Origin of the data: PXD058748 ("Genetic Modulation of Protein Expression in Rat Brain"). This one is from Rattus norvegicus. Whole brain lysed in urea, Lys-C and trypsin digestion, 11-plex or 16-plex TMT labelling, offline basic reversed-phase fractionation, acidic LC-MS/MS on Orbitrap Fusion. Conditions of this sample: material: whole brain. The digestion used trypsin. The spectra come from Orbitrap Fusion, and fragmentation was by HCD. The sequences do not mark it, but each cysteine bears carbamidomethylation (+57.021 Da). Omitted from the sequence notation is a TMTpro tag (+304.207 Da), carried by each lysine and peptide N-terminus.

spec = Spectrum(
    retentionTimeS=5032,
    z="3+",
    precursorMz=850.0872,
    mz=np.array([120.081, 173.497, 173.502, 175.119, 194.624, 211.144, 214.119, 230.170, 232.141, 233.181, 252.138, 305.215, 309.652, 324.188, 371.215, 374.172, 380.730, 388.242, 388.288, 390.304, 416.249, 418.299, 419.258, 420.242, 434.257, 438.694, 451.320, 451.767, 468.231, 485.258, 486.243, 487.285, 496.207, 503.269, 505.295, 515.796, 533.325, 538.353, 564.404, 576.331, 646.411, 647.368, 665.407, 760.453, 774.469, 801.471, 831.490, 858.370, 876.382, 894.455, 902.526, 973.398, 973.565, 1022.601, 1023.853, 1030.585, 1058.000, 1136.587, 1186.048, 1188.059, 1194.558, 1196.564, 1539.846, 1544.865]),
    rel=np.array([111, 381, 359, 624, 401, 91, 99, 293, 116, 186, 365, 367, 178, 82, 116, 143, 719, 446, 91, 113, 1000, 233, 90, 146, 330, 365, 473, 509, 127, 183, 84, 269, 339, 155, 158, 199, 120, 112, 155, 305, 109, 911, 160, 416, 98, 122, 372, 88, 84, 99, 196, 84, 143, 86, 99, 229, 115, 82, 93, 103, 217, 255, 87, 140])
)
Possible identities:
1) EAAALAAAGVALEDDEEDDGRR	99%
Elemental formula: C98[13C]7H171N29[15N]2O42; Monoisotopic mass: 2547.2373 Da; Mass error: +1.0 ppm; Backbone bonds with an ion: 16 of 21; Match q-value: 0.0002; Observed mass: 2547.240 Da
What each peak is: y1 175.119 | y3 2+ 194.624 | AAA internal 214.119 | y4 2+ 252.138 | tag ion 305.215 | y5 2+ 309.652 | y3-NH3 371.215 | y6 2+ 374.172 | y3 388.242 | b1 434.257 | y7 2+ 438.694 | y4-H2O 485.258 | y4-NH3 486.243 | b2-H2O 487.285 | y8 2+ 496.207 | y4 503.269 | b2 505.295 | b3 576.331 | b4 647.368 | b5 760.453 | b6 831.490 | y7-H2O 858.370 | y7 876.382 | b7 902.526 | y8-H2O 973.398 | b8 973.565 | b9 1030.585 | y21 2+ 1058.000 | b14-H2O 1539.846